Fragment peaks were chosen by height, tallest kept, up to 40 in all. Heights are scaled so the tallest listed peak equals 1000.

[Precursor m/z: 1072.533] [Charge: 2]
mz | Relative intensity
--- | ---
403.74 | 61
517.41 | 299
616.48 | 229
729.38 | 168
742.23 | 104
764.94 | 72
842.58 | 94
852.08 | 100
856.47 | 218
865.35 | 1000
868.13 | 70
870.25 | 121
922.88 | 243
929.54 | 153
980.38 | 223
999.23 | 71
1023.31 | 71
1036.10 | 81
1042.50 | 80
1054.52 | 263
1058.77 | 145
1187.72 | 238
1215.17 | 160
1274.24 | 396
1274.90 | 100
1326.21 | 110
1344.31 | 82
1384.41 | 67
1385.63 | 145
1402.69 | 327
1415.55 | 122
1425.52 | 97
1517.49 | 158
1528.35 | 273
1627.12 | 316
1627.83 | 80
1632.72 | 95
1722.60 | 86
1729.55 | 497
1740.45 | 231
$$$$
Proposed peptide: IADDPDDQSEESLLVISGIK [99%]
Modifications: none; Elemental formula: C91H150N22O37; Explained intensity: 76%; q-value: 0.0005; Species: Oryza sativa; Order not fixed by the main ion series: I1-A2, I16-K20
Fragment annotation: y16++ 865.35 | y16 1729.55 | y12 1274.24 | y13 1402.69 | y5 517.41 | b14 1528.35 | y17++ 922.88 | y11 1187.72 | y6 616.48 | y18++ 980.38 | y16-H2O++ 856.47 | y7 729.38 | b11 1215.17 | y14 1517.49 | y9 929.54 | y10 1058.77 | y13-NH3 1385.63 | b13 1415.55 | b8 870.25 | b7 742.23 | b8-H2O 852.08 | y15 1632.72 | y8 842.58 | b16-H2O 1722.60 | b15 1627.83

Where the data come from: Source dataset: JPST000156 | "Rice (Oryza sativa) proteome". Source species: Oryza sativa. Conditions of this sample: material: undifferentiated cultured cells; extract: tryptic digest; fraction: SCX fraction 2. enzyme=trypsin. Data acquired on LTQ Orbitrap. MS2 resolution: low (0.5 m/z tolerance).